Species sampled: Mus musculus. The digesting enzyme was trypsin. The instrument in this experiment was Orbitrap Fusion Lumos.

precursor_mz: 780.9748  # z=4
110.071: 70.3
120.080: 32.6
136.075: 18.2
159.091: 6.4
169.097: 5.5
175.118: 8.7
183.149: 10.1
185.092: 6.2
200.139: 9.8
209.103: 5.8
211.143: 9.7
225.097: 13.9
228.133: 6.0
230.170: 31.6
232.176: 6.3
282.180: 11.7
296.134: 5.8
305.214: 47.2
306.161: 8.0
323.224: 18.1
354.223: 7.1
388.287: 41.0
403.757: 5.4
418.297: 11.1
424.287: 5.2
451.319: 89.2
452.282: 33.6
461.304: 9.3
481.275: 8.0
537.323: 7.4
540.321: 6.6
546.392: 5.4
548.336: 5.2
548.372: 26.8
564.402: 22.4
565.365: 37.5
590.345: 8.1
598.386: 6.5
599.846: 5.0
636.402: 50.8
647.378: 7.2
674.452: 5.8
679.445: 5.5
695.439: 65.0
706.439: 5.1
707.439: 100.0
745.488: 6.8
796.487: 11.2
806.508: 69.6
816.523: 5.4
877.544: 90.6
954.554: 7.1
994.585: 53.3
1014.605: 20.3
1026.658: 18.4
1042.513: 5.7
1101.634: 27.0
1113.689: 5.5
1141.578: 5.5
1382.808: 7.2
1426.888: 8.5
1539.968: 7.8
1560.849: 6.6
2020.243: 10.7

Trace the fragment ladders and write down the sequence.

The precursor's neutral mass is 3119.870 Da, given m/z 780.9748 and charge 4+.

y fragments, read from the C-terminus, starting with one water and one proton (19.018):
y1 451.319: +432.301 = K(+304.21)
y2 598.386: +147.067 = F
y3 695.439: +97.053 = P
y4 796.487: +101.048 = T
y6 994.585: +198.098 = a gap, perhaps P + T
y7 1426.888: +432.303 = K(+304.21)
y8 1539.968: +113.080 = L/I
y? 2020.243: +480.275 = a gap (residues unknown)
From the end of the y ladder to the whole peptide (MH+): 1100.63 = a gap (residues unknown)

b-ion series, N-terminus onward, starting at 1.007 (a proton):
b1 452.282: +451.275 = F with the terminal +304.21
b2 565.365: +113.083 = L/I
b3 636.402: +71.037 = A
b4 707.439: +71.037 = A
b5 806.508: +99.069 = V
b6 877.544: +71.036 = A
b7 1014.605: +137.061 = H
b8 1101.634: +87.029 = S
b? 1382.808: +281.174 = a gap (residues unknown)

From b 1382.808, y 1539.968 and the neutral mass: 199.11 = a gap, perhaps A + Q

These steps get as far as [+304.2071]-FLAAVAHS[281.174][199.11]LK[+304.2071][198.098]TPFK[+304.2071], leaving the gaps open. L stands for leucine or isoleucine, which have the same mass.

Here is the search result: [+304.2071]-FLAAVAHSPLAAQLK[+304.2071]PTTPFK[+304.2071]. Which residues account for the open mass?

281.174: PLA, 281.174 by calculation
199.11: AQ, 199.096 by calculation
198.098: PT, 198.100 by calculation
Peptide mass: 3119.868 Da (calculated).

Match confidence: 99%
Matched peaks: Imm-H = 110.071, Imm-F = 120.080, PL-28 internal = 183.149, SP internal = 185.092, AH internal = 209.103, PL internal = 211.143, HS internal = 225.097, PLA internal = 282.180, AHS internal = 296.134, whole tag = 305.214, a1 = 424.287, y1 = 451.319, b1 = 452.282, PLAAQ internal = 481.275, LK[+304.2071] internal = 546.392, b2 = 565.365, y2 = 598.386, b9(2+) = 599.846, b3 = 636.402, b10-18(2+) = 647.378, QLK[+304.2071] internal = 674.452, a4 = 679.445, y3 = 695.439, b4 = 707.439, AQLK[+304.2071] internal = 745.488, y4 = 796.487, b5 = 806.508, b6 = 877.544, y6 = 994.585, b7 = 1014.605, b8 = 1101.634, b11 = 1382.808, y7 = 1426.888, y8 = 1539.968, y13 = 2020.243